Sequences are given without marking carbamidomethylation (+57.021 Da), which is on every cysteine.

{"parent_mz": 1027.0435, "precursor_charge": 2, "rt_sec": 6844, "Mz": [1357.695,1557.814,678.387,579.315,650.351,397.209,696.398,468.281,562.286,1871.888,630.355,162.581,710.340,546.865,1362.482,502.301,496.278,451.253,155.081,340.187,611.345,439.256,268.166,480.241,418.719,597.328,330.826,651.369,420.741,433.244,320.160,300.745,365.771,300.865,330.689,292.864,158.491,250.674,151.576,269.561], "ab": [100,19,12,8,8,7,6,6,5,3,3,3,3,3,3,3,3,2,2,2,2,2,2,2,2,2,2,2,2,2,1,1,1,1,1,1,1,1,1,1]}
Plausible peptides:
1. GPLEVTVPDTEATIQQLNK - good, 90%
Molecular formula: C89H149N23O32
Error: -0.7 ppm
Cleavages seen: 8 of 18
Protein match: Dual specificity protein phosphatase (LOC113111509, A0A6P6QFL9)
Measured neutral mass: 2052.072 Da
Order not fixed by the main ion series: G1-P2, P8-I14, Q16-K19
Explained peaks: 155.081: b2+, 268.166: b3+, 340.187: int PLE, 397.209: b4+, 439.256: int PLEV, 468.281: a5+, 496.278: b5+, 502.301: y4+, 579.315: b6-H2O+, 597.328: b6+, 630.355: y5+, 678.387: b7-H2O+, 696.398: b7+, 1357.695: y12+, 1557.814: y14+

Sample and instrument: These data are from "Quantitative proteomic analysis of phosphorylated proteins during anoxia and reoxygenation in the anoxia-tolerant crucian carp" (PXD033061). Organism(s): Carassius carassius. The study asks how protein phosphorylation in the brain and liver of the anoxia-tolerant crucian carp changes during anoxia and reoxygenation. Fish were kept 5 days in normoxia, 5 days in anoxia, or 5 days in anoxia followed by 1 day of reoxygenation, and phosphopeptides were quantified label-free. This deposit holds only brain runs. Sample conditions: material: brain; extract: phosphopeptides (TiO2 enrichment). Proteins were cut into peptides with trypsin. For these measurements the instrument was Q Exactive.